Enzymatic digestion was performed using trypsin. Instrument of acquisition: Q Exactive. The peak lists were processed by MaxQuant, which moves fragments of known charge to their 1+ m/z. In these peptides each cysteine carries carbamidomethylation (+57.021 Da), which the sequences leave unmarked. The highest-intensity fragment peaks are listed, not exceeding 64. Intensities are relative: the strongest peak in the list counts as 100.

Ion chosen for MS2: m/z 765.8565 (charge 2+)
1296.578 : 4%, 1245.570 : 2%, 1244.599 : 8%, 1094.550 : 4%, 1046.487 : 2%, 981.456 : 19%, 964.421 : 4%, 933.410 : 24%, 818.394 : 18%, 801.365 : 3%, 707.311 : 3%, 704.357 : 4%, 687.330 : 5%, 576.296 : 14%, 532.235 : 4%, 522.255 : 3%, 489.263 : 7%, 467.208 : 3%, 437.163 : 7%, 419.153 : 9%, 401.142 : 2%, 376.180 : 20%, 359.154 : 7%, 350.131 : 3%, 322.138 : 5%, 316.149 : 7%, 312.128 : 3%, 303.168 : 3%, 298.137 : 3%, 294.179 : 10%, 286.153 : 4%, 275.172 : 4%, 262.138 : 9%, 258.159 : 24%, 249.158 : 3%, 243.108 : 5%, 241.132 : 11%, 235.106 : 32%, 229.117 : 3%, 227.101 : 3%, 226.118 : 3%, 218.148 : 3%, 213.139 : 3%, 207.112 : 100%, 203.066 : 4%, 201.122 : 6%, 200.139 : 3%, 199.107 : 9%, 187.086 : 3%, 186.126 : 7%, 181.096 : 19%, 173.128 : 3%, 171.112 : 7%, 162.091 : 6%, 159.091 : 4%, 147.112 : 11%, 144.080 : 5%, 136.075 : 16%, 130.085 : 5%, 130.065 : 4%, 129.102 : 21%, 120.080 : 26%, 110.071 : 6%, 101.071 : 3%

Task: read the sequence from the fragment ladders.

Neutral precursor mass: 1529.698 Da, from m/z 765.8565 at charge 2+.

Starting from water plus a proton (19.018), the y series reads from the C-terminus:
y1 147.112: +128.094 = K
y2 262.138: +115.026 = D
y3 376.180: +114.042 = N
y4 489.263: +113.083 = L/I
y5 576.296: +87.033 = S
y6 704.357: +128.061 = Q
y7 818.394: +114.037 = N
y8 981.456: +163.062 = Y
y9 1094.550: +113.094 = L/I
Delta (MH+ - last y): 436.16 = a gap of unknown composition

b ions: N-terminus first, starting mass one proton (1.007):
b2 235.106: +234.099 = a gap that may be A + Y, or F + S, or H + P (this step gives no order)
b3 322.138: +87.032 = S
b4 437.163: +115.025 = D

Combined: (234.099 Da)SDLYNQSLNDK. These steps give only the mass of each gap. L stands for leucine or isoleucine, which have the same mass.

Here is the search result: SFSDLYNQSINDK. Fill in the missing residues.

234.099 = SF (calculated 234.100)
Peptide mass: 1529.700 Da (calculated).

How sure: high, 99%
Fragment annotation: 147.112: y1; 262.138: y2; 376.180: y3; 489.263: y4; 576.296: y5; 704.357: y6; 818.394: y7; 981.456: y8; 1094.550: y9; 235.106: b2; 322.138: b3; 437.163: b4; 129.102: y1-H2O; 130.085: y1-NH3; 359.154: y3-NH3; 687.330: y6-NH3; 801.365: y7-NH3; 419.153: b4-H2O; 532.235: b5-H2O; 207.112: a2; 173.128: internal SI-CO; 201.122: internal SI; 203.066: internal SD; 229.117: internal DL; 243.108: internal NQ; 298.137: internal SDL-H2O; 316.149: internal SDL; 350.131: internal FSD; 101.071: imm. Q; 120.080: imm. F; 136.075: imm. Y